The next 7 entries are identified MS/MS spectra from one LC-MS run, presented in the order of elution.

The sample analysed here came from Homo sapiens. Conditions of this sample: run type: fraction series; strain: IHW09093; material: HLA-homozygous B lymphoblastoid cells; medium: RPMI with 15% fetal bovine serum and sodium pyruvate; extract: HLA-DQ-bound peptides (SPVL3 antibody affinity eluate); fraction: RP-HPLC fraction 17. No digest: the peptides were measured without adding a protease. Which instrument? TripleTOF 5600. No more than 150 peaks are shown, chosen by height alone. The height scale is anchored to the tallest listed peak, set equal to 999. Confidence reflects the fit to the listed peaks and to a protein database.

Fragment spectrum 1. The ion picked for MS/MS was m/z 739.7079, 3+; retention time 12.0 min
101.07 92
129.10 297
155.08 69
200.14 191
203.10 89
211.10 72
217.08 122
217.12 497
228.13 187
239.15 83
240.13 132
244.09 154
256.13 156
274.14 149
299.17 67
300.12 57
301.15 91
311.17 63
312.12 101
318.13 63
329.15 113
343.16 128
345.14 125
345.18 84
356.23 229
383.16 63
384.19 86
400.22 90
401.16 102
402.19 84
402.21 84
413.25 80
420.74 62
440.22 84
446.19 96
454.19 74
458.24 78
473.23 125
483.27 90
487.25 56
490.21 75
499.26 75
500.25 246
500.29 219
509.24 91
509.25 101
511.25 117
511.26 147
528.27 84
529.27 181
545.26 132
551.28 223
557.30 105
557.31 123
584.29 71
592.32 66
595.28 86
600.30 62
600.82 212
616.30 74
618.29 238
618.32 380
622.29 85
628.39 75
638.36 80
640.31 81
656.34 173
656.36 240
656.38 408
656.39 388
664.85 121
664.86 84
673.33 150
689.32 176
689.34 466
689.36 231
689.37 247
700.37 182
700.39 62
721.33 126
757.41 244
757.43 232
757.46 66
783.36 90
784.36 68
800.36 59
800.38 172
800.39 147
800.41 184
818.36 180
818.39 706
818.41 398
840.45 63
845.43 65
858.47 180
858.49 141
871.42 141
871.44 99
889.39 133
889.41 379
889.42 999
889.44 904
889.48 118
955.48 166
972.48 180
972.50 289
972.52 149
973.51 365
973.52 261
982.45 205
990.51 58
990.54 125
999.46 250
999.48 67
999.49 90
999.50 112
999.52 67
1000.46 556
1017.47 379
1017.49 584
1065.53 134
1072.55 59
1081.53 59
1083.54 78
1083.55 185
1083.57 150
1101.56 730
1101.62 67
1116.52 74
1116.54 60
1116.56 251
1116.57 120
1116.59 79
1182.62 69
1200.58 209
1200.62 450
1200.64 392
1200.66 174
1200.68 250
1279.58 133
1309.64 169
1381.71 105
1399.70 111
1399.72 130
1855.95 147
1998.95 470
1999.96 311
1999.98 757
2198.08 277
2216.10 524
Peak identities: 217.12 (y2 +PT), 274.14 (y3 +G), 490.21 (y5 +ES), 618.32 (y6 +K), 689.34 (y7 +A), 345.18 (y7 2+), 818.39 (y8 +E), 889.42 (y9 +A), 1017.49 (y10 +Q), 509.25 (y10 2+), 1116.56 (y11 +V), 356.23 (b3 +KQV), 413.25 (b4 +G), 500.29 (b5 +S), 557.30 (b6 +G), 656.38 (b7 +V), 757.41 (b8 +T), 858.47 (b9 +T), 973.51 (b10 +D), 487.25 (b10 2+), 1101.56 (b11 +Q), 551.28 (b11 2+), 1200.62 (b12 +V), 600.82 (b12 2+), 664.85 (b13 2+ +Q), 1399.72 (b14 +A), 700.37 (b14 2+), 800.39 (b16 2+ +EA), 972.48 (b19 2+ +KES), 256.13 (y3-H2O), 343.16 (y4-H2O), 600.30 (y6-H2O), 301.15 (y6-NH3 2+), 800.38 (y8-H2O), 871.42 (y9-H2O), 999.46 (y10-H2O), 1000.46 (y10-NH3), 500.25 (y10-H2O 2+), 239.15 (b2-H2O), 240.13 (b2-NH3), 483.27 (b5-NH3), 638.36 (b7-H2O), 840.45 (b9-H2O), 420.74 (b9-H2O 2+), 955.48 (b10-H2O), 1083.55 (b11-H2O), 1182.62 (b12-H2O), 592.32 (b12-NH3 2+), 656.34 (b13-NH3 2+), 1381.71 (b14-H2O), 155.08 (int(GP)), 200.14 (int(AK)), 203.10 (int(TT)), 217.08 (int(TD)), 228.13 (int(QV)), 244.09 (int(DQ)), 299.17 (int(VQA)), 300.12 (int(TTD-H2O)), 318.13 (int(TTD)), 329.15 (int(QAE)), 345.14 (int(TDQ)), 400.22 (int(AEAK)), 402.19 (int(KESG)), 446.19 (int(TTDQ))
Proposed peptide: KQVGSGVTTDQVQAEAKESGPT - very high, 99%

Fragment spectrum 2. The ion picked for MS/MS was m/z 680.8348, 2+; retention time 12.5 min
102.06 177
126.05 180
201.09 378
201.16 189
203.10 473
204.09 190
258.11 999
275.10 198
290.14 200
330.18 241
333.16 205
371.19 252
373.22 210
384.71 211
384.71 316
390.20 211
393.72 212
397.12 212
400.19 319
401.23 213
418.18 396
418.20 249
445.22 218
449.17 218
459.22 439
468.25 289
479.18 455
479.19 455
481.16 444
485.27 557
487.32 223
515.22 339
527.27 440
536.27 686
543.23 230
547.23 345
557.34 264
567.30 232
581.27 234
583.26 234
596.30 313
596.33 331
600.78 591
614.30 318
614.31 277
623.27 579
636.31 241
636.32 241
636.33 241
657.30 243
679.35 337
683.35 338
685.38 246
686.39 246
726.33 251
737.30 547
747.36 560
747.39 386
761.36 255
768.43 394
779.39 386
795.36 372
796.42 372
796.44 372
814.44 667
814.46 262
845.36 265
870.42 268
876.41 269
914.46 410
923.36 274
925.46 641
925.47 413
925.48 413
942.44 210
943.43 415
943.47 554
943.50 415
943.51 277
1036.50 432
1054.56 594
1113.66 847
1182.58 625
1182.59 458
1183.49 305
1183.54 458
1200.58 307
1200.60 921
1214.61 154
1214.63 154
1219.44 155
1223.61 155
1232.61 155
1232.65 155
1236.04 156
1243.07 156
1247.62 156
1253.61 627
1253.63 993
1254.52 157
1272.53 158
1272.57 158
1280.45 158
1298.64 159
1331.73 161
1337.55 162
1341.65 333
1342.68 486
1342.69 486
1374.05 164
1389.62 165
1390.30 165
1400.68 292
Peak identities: 290.14 (y3 +EAA), 418.20 (y4 +Q), 547.23 (y5 +E), 747.36 (y7 +SL), 876.41 (y8 +E), 1232.61 (y11 +EKV), 258.11 (b2 +QE), 485.27 (b4 +KV), 614.31 (b5 +E), 814.44 (b7 +SL), 943.47 (b8 +E), 536.27 (b9 2+ +Q), 1200.58 (b10 +E), 600.78 (b10 2+), 636.31 (b11 2+ +A), 400.19 (y4-H2O), 1214.61 (y11-H2O), 468.25 (b4-NH3), 596.30 (b5-H2O), 683.35 (b6-H2O), 796.42 (b7-H2O), 925.47 (b8-H2O), 527.27 (b9-H2O 2+), 1182.58 (b10-H2O), 1183.54 (b10-NH3), 1253.61 (b11-H2O), 371.19 (int(LEQ)), 102.06 (Imm-E)
Proposed peptide: QEKVESLEQEAA - very high, 99%

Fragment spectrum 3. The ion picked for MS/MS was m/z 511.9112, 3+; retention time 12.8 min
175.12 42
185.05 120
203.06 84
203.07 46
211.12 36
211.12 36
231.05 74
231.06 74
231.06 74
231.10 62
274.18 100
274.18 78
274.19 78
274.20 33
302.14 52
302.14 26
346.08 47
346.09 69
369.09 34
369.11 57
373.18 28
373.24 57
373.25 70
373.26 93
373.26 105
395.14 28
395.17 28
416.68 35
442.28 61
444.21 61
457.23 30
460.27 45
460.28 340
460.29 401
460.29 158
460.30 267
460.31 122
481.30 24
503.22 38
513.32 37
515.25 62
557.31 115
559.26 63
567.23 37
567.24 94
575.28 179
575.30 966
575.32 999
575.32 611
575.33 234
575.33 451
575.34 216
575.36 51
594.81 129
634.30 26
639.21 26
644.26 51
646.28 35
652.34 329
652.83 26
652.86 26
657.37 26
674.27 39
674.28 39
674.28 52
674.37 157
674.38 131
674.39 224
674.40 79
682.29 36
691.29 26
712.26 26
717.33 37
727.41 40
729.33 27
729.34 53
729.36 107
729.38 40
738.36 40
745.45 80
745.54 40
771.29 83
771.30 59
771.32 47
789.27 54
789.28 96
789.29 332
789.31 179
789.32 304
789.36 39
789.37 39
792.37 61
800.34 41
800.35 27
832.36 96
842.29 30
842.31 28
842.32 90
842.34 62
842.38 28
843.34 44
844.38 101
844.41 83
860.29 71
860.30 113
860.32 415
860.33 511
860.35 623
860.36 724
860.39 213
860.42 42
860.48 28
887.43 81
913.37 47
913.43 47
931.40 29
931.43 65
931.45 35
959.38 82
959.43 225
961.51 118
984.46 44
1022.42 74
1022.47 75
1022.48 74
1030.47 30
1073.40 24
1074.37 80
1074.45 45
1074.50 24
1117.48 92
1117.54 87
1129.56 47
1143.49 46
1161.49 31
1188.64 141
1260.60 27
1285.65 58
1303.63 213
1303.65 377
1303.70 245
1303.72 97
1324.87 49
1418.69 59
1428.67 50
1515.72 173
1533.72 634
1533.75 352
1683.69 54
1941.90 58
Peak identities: 175.12 (y1 +R), 274.19 (y2 +V), 373.26 (y3 +V), 460.29 (y4 +S), 575.32 (y5 +D), 674.38 (y6 +V), 860.48 (y8 +DA), 961.51 (y9 +T), 1188.64 (y11 +AR), 594.81 (y11 2+), 1303.65 (y12 +D), 652.34 (y12 2+), 1418.69 (y13 +D), 231.06 (b2 +DD), 346.09 (b3 +D), 674.28 (b6 +ART), 789.31 (b7 +D), 395.17 (b7 2+), 860.33 (b8 +A), 959.43 (b9 +V), 1074.45 (b10 +D), 1161.49 (b11 +S), 442.28 (y4-H2O), 557.31 (y5-H2O), 657.37 (y6-NH3), 727.41 (y7-H2O), 1285.65 (y12-H2O), 771.29 (b7-H2O), 842.32 (b8-H2O), 1143.49 (b11-H2O), 203.07 (a2), 646.28 (a6), 1533.72 (precursor), 302.14 (int(VDS)), 373.18 (int(RTD)), 444.21 (int(DART))
Proposed peptide: DDDARTDAVDSVVR - very high, 99%

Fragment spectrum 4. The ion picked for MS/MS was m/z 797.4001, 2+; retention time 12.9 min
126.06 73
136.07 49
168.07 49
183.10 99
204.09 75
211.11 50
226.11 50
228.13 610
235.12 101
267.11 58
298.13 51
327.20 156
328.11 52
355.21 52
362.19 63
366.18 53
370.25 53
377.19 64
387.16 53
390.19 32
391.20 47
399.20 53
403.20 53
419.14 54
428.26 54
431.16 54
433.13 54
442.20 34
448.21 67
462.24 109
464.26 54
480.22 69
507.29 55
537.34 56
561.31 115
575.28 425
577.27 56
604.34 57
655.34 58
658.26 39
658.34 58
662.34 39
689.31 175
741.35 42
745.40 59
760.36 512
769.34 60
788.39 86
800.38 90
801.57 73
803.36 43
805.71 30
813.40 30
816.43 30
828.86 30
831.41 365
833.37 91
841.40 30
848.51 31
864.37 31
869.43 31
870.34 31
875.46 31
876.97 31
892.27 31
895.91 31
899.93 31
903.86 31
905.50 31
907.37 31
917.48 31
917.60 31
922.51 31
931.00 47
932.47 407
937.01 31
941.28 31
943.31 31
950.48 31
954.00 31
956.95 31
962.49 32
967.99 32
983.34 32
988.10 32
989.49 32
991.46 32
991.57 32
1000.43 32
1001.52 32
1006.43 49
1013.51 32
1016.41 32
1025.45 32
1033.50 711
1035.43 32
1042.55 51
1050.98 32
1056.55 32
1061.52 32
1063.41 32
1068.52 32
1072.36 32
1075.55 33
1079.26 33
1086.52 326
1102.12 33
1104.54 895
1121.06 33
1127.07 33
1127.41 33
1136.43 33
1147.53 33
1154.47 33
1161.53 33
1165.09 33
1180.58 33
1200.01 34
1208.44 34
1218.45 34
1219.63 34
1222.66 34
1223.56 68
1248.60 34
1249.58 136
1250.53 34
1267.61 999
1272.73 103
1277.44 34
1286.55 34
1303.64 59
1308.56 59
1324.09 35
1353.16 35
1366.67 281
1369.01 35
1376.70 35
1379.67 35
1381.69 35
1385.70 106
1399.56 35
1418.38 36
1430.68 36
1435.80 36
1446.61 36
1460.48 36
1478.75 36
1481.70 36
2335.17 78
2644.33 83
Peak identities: 575.28 (y5), 689.31 (y6 +N), 760.36 (y7 +A), 831.41 (y8 +A), 932.47 (y9 +T), 1033.50 (y10 +T), 1104.54 (y11 +A), 1267.61 (y12 +Y), 1366.67 (y13 +V), 228.13 (b2 +IN), 327.20 (b3 +V), 561.31 (b5 +YA), 662.34 (b6 +T), 905.50 (b9 +TAA), 1272.73 (b12 +NPR), 813.40 (y8-H2O), 1086.52 (y11-H2O), 1249.58 (y12-H2O), 1250.53 (y12-NH3), 211.11 (b2-NH3), 745.40 (b7-H2O), 816.43 (b8-H2O), 1001.52 (b10-H2O), 788.39 (precursor-H2O 2+), 377.19 (int(NVY))
Proposed peptide: INVYATTAANPRESS - very high, 99%

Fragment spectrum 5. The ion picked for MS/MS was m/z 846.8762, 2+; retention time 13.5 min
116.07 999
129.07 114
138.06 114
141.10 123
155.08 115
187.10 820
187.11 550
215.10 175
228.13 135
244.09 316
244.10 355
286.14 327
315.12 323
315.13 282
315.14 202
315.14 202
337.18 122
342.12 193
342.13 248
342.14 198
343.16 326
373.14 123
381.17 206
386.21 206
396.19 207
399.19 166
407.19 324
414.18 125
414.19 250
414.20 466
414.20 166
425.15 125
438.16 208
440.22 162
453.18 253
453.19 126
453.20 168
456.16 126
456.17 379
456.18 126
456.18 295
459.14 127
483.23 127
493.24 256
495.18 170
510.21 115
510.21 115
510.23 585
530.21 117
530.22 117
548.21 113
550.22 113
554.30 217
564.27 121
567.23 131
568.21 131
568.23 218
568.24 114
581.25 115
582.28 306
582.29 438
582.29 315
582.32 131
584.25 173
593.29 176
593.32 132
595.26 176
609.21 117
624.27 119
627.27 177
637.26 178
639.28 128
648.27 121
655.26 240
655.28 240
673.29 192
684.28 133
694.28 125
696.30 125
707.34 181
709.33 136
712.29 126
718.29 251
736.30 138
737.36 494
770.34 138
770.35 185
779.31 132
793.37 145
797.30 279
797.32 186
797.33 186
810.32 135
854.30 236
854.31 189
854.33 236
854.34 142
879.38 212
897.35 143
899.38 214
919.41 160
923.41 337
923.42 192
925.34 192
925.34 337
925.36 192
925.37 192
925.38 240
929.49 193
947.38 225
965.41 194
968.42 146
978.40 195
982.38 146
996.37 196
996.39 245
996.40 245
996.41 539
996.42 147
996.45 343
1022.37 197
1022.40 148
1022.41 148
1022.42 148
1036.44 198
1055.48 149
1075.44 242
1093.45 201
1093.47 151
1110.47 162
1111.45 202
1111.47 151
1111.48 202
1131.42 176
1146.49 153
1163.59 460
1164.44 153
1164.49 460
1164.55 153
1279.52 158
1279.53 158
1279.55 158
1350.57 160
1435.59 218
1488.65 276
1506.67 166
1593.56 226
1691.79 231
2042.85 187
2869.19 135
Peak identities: 116.07 (y1 +P), 187.11 (y2 +A), 673.29 (y8), 770.35 (y9 +P), 899.38 (y10 +E), 1111.45 (y12 +PD), 1279.55 (y14 +PA), 1350.57 (y15 +A), 129.07 (b2 +GA), 228.13 (b3 +V), 343.16 (b4 +D), 414.20 (b5 +A), 582.29 (b7 +PA), 923.41 (b10 +PDE), 1435.59 (b16), 1506.67 (b17 +A), 655.28 (y8-H2O), 996.39 (y11-H2O), 1093.45 (y12-H2O), 1164.49 (y13-H2O), 396.19 (b5-H2O), 493.24 (b6-H2O), 564.27 (b7-H2O), 1488.65 (b17-H2O), 386.21 (a5), 554.30 (a7), 244.09 (int(EGG)), 286.14 (int(AVD)), 315.13 (int(DGAA)), 342.13 (int(PDE)), 456.17 (int(PEGGD)), 510.23 (int(PAPDE)), 568.23 (int(PDEPE))
Proposed peptide: GAVDAPAPDEPEGGDGAAP - very high, 99%

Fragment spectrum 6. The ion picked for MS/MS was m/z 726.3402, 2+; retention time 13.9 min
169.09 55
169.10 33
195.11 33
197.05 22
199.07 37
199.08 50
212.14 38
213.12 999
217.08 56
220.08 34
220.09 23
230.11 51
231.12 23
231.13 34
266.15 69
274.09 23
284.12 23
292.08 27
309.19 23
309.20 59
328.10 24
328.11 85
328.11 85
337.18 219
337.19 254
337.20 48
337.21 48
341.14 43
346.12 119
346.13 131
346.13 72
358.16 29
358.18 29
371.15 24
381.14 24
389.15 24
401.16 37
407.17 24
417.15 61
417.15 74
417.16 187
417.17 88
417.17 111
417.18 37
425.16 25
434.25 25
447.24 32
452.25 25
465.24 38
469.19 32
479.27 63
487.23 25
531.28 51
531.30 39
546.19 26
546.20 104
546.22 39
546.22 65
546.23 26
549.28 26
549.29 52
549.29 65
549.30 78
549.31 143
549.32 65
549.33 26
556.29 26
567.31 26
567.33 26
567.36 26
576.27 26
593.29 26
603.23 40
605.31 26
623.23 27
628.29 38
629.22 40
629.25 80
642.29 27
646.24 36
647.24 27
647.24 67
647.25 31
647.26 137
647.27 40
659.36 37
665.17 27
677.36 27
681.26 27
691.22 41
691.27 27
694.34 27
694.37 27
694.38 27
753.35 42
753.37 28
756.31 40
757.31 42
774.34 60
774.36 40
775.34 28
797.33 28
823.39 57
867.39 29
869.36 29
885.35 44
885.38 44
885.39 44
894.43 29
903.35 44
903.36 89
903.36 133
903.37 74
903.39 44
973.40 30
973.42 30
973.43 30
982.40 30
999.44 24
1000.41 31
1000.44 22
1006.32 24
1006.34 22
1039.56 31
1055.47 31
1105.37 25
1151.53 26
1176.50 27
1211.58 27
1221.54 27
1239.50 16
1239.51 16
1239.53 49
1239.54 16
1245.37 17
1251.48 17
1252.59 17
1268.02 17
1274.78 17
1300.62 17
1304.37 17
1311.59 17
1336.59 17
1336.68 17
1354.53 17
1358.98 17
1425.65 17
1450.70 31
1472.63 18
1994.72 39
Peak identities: 213.12 (y2 +PP), 452.25 (y5 +PAA), 549.30 (y6 +P), 677.36 (y7 +Q), 217.08 (b2 +(+42.01)-SS), 346.12 (b3 +E), 417.16 (b4 +A), 546.20 (b5 +E), 647.26 (b6 +T), 903.37 (b8 +QQ), 1000.41 (b9 +P), 1239.53 (b12 +PAA), 1336.59 (b13 +P), 195.11 (y2-H2O), 266.15 (y3-H2O), 337.19 (y4-H2O), 199.07 (b2-H2O), 328.11 (b3-H2O), 629.25 (b6-H2O), 757.31 (b7-H2O), 885.35 (b8-H2O), 982.40 (b9-H2O), 1221.54 (b12-H2O), 358.18 (int(TQQ))
Proposed peptide: (+42.01)-SSEAETQQPPAAPP - very high, 99%

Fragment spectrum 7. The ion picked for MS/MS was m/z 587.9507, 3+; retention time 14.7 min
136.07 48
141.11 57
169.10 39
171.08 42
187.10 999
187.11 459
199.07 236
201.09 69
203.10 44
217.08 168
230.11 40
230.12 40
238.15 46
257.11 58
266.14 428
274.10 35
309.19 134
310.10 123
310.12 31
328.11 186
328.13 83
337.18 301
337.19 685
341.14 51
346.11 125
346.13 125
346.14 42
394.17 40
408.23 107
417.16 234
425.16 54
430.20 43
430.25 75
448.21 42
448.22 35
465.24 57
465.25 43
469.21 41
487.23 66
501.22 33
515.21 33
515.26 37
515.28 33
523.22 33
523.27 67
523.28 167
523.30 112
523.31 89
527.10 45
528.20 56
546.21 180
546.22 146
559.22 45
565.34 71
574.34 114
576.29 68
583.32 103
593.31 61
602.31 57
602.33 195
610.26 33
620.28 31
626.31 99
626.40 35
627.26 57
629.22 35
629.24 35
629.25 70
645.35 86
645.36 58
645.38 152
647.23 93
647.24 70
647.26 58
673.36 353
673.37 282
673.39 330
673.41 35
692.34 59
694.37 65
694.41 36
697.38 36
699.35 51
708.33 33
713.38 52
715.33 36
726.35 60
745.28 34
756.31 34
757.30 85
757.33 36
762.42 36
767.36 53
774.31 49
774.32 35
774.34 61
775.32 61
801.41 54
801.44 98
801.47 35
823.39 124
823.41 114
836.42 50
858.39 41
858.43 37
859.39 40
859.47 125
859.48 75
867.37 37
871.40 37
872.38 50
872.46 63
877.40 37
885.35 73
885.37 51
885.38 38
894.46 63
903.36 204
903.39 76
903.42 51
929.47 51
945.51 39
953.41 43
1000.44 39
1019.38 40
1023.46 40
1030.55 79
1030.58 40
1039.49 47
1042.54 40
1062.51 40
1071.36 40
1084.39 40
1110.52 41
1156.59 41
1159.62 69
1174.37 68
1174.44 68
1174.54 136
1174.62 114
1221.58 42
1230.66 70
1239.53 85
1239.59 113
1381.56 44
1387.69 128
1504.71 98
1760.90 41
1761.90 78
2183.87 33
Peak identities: 187.10 (y2 +PA), 523.28 (y6), 762.42 (y9 +PAA), 859.47 (y10 +P), 217.08 (b2 +(+42.01)-SS), 346.13 (b3 +E), 417.16 (b4 +A), 546.21 (b5 +E), 647.24 (b6 +T), 775.32 (b7 +Q), 903.36 (b8 +Q), 1000.44 (b9 +P), 1239.53 (b12 +PAA), 1504.71 (b15 +PPA), 169.10 (y2-H2O), 199.07 (b2-H2O), 328.11 (b3-H2O), 528.20 (b5-H2O), 629.25 (b6-H2O), 757.30 (b7-H2O), 885.35 (b8-H2O), 1221.58 (b12-H2O), 266.14 (int(PPA)), 337.19 (int(PPAA)), 430.20 (int(AETQ))
Proposed peptide: (+42.01)-SSEAETQQPPAAPPAAPA - very high, 99%